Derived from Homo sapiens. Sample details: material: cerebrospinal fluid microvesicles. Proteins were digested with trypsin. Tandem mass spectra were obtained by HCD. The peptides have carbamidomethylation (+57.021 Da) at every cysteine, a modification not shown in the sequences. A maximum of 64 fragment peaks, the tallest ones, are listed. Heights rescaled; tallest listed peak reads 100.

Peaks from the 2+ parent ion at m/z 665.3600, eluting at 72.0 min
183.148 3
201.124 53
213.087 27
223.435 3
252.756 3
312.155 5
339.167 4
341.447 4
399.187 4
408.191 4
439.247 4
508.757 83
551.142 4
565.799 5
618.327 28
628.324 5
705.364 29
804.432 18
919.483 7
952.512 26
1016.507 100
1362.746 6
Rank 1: SLLPDVSPIM[Oxidation]NK (prob. 0.99)
PTMs: oxidation on M10 | Calculated mass: 1328.7010 Da | Bonds covered: 6 of 11 | Protein: Alpha-N-acetylneuraminate alpha-2,8-sialyltransferase ST8SIA3 (ST8SIA3, O43173) | Residues: 146-157 | Protein's organism: Homo sapiens | Neutral mass: 1328.705 Da
Assigned peaks:
183.148 3 unassigned
201.124 53 b2
213.087 27 int(PD)
223.435 3 unassigned
252.756 3 unassigned
312.155 5 int(PDV)
339.167 4 unassigned
341.447 4 unassigned
399.187 4 int(PDVS)
408.191 4 y3
439.247 4 unassigned
508.757 83 y9^2
551.142 4 unassigned
565.799 5 unassigned
618.327 28 y5
628.324 5 unassigned
705.364 29 y6
804.432 18 y7
919.483 7 unassigned
952.512 26 y9-64
1016.507 100 y9
1362.746 6 unassigned